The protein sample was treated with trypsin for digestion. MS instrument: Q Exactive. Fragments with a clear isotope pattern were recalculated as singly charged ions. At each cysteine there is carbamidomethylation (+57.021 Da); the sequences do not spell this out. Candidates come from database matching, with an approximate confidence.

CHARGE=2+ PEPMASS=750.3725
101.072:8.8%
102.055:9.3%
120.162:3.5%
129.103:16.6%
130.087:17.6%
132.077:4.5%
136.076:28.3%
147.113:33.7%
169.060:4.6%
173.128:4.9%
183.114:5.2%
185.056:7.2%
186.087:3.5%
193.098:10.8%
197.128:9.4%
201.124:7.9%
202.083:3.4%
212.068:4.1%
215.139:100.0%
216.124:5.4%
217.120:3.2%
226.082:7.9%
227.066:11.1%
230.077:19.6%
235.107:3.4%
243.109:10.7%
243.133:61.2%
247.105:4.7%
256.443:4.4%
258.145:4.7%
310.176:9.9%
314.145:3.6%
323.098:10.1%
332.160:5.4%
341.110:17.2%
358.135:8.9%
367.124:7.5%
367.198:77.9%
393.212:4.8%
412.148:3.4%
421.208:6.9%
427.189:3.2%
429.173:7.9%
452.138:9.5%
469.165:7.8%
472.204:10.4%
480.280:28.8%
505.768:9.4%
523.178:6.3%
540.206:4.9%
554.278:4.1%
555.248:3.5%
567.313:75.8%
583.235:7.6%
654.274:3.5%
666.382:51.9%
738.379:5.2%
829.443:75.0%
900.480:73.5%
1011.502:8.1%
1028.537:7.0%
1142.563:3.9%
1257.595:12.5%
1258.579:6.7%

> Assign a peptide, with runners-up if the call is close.
1) IEDNQAYVSIGYK (almost certain, 99%)

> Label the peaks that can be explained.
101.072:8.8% imm. Q
102.055:9.3% imm. E
120.162:3.5% n/a
129.103:16.6% y1-H2O
130.087:17.6% y1-NH3
132.077:4.5% n/a
136.076:28.3% imm. Y
147.113:33.7% y1
169.060:4.6% n/a
173.128:4.9% int(SI-CO)
183.114:5.2% int(SI-H2O)
185.056:7.2% n/a
186.087:3.5% n/a
193.098:10.8% n/a
197.128:9.4% n/a
201.124:7.9% int(SI)
202.083:3.4% int(DN-CO)
212.068:4.1% n/a
215.139:100.0% a2
216.124:5.4% n/a
217.120:3.2% n/a
226.082:7.9% n/a
227.066:11.1% n/a
230.077:19.6% int(DN)
235.107:3.4% int(AY)
243.109:10.7% int(NQ)
243.133:61.2% b2
247.105:4.7% n/a
256.443:4.4% n/a
258.145:4.7% int(SIG)
310.176:9.9% y2
314.145:3.6% int(NQA)
323.098:10.1% n/a
332.160:5.4% n/a
341.110:17.2% n/a
358.135:8.9% int(DNQ)
367.124:7.5% n/a
367.198:77.9% y3
393.212:4.8% n/a
412.148:3.4% n/a
421.208:6.9% int(AYVS)
427.189:3.2% n/a
429.173:7.9% int(DNQA)
452.138:9.5% n/a
469.165:7.8% n/a
472.204:10.4% b4
480.280:28.8% y4
505.768:9.4% y9-H2O²⁺
523.178:6.3% n/a
540.206:4.9% n/a
554.278:4.1% n/a
555.248:3.5% n/a
567.313:75.8% y5
583.235:7.6% b5-NH3
654.274:3.5% b6-NH3
666.382:51.9% y6
738.379:5.2% n/a
829.443:75.0% y7
900.480:73.5% y8
1011.502:8.1% y9-NH3
1028.537:7.0% y9
1142.563:3.9% n/a
1257.595:12.5% y11
1258.579:6.7% n/a

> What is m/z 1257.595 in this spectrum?
The peak at m/z 1257.595 is the ion y11, which here means the last 11 residues (DNQAYVSIGYK), charge 1+.

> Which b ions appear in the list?
b2 and b4.

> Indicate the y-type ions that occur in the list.
y1, y2, y3, y4, y5, y6, y7, y8, y9 and y11.

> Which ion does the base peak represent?
The peak at m/z 215.139 is a2: the first 2 residues (IE), charge 1+, minus CO.